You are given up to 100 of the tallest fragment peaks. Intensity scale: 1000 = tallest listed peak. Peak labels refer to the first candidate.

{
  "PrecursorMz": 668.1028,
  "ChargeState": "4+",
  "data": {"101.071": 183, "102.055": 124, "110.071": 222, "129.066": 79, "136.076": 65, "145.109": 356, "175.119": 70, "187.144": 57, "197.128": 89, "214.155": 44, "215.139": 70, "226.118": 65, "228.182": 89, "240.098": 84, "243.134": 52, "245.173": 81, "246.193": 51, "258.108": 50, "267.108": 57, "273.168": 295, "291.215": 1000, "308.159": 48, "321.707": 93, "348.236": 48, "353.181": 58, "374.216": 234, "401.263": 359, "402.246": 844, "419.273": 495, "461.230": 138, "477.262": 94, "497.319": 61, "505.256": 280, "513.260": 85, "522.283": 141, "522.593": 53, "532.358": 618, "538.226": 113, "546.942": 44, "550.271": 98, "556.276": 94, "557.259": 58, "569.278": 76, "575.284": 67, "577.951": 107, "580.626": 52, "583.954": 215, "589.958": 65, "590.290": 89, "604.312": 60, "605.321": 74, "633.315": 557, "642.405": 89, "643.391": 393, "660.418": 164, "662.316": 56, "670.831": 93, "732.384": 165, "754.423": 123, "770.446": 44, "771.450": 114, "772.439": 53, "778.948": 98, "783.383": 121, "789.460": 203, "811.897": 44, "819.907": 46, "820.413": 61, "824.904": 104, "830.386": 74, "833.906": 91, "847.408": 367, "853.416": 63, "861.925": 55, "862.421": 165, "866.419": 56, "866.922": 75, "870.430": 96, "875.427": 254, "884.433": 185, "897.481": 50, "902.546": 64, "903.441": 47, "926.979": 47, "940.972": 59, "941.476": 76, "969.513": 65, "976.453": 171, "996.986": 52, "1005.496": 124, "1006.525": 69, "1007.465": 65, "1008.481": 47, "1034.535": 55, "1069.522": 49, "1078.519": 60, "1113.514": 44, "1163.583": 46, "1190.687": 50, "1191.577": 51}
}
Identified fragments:
* 291.215 = y1
* 419.273 = y2
* 532.358 = y3
* 660.418 = y4
* 789.460 = y5
* 902.546 = y6
* 778.948 = y12^2
* 969.513 = y15^2
* 273.168 = b1
* 374.216 = b2
* 505.256 = b3
* 633.315 = b4
* 732.384 = b5
* 847.408 = b6
* 976.453 = b7
* 1113.514 = b8
* 557.259 = b8^2
* 670.831 = b10^2
* 783.383 = b12^2
* 522.593 = b12^3
* 833.906 = b13^2
* 556.276 = b13^3
* 884.433 = b14^2
* 589.958 = b14^3
* 940.972 = b15^2
* 1005.496 = b16^2
* 1069.522 = b17^2
* 401.263 = y2-H2O
* 402.246 = y2-NH3
* 642.405 = y4-H2O
* 643.391 = y4-NH3
* 771.450 = y5-H2O
* 772.439 = y5-NH3
* 830.386 = b6-NH3
* 662.316 = b10-NH3^2
* 824.904 = b13-H2O^2
* 875.427 = b14-H2O^2
* 996.986 = b16-NH3^2
* 245.173 = a1
* 477.262 = a3
* 605.321 = a4
* 187.144 = int TL-CO
* 197.128 = int TL-H2O
* 215.139 = int TL
* 226.118 = int PQ
* 240.098 = int EQ-H2O
* 243.134 = int LE
* 258.108 = int EQ
* 267.108 = int EH
* 101.071 = immonium Q
* 102.055 = immonium E
* 110.071 = immonium H
* 145.109 = cleaved tag
* 590.290 = b14^3 iso1
* 941.476 = b15^2 iso1
Peptide: [iTRAQ4plex]-QTMQVDEHARPQTTLEQLQK[iTRAQ4plex]
Confidence in the match: 99%
Monoisotopic mass: 2668.3846 Da
Explained intensity: 75%
Bond coverage: 17 of 19
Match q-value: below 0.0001
Taxon: Mus musculus
Precursor neutral mass: 2668.382 Da
Order not shown by the fragments: A9-R10, P11-Q12

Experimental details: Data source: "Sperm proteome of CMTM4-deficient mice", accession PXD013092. This sample is of Mus musculus origin. Protein digestion was performed with trypsin. The mass spectrometer used for acquisition was Q Exactive.